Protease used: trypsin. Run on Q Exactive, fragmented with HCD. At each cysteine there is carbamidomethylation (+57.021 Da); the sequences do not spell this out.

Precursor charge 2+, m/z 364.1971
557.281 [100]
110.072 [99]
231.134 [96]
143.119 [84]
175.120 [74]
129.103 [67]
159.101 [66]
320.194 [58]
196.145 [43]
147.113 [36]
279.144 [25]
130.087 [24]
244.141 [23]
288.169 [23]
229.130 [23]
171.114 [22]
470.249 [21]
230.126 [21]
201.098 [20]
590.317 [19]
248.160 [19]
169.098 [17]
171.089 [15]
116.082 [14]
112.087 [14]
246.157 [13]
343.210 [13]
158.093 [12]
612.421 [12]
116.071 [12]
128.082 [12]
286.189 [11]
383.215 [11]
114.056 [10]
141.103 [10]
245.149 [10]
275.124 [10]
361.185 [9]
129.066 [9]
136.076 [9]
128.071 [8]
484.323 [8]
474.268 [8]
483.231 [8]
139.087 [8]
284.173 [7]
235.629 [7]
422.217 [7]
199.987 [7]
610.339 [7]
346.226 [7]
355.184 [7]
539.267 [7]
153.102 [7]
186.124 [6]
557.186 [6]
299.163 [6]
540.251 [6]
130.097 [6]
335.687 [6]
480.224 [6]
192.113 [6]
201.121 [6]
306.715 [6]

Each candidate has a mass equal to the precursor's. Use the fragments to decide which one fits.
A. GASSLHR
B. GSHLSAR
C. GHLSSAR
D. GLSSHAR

Answer: D
Matched b and y ions: 3 for A, 3 for B, 3 for C and 9 for D.

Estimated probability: 0.99
What each peak is: [(110.072, "imm. H"), (112.087, "imm. R-NH3"), (143.119, "a2"), (153.102, "b2-H2O"), (158.093, "y1-NH3"), (171.114, "b2"), (175.120, "y1"), (229.130, "y2-NH3"), (235.629, "y4²⁺"), (246.157, "y2"), (279.144, "y5²⁺"), (335.687, "y6²⁺"), (383.215, "y3"), (470.249, "y4"), (539.267, "y5-H2O"), (540.251, "y5-NH3"), (557.281, "y5")]